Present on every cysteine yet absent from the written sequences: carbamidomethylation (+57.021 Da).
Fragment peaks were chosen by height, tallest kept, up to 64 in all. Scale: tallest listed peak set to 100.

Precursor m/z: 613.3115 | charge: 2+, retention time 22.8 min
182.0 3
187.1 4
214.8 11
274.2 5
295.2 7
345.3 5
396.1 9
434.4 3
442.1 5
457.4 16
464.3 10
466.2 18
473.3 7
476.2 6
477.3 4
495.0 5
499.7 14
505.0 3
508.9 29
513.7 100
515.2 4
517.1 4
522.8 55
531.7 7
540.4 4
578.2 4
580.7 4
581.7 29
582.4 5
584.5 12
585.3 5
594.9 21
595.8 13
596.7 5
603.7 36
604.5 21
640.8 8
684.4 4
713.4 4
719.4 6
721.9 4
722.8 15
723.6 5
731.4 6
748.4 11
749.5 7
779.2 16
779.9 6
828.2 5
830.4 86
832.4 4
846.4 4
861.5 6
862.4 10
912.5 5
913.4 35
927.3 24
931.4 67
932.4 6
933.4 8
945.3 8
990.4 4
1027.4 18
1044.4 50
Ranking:
- VVDKCEVTIY, 99%
Modifications: only the fixed ones
Elemental formula: C54H88N12O18S
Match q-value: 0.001
Cleavage: one end was not made by the enzyme
Assigned peaks: y1 +Y at 182.0; y2 +I at 295.2; y3 +T at 396.1; y7 at 912.5; y8 +D at 1027.4; b4 at 442.1; b6 +CE at 731.4; b7 +V at 830.4; b8 +T at 931.4; b8^2 at 466.2; b9 +I at 1044.4; b9^2 at 522.8; b5-NH3 at 585.3; b8-H2O at 913.4; b8 13C at 932.4

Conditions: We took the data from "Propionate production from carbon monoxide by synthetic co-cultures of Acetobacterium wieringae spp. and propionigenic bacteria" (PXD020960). The study covers Acetobacterium wieringae and Anaerotignum neopropionicum DSM 3847. The sample: strain: Acetobacterium wieringae strain JM + Anaerotignum neopropionicum DSM 3847; material: cell pellet; treatment: carbon monoxide with 20 mM acetate; medium: basal medium with 1 mM formate, 0.1 g/L yeast extract, 20 mM acetate, CO/N2/CO2 (50:30:20) headspace; time: day 4; extract: SDS lysate, in-gel trypsin digest; fraction: gel slice 1. The protein sample was treated with trypsin for digestion. Tandem mass spectra were obtained on LTQ Orbitrap by means of CID fragmentation. Expect fragment mass errors of up to 0.5 m/z.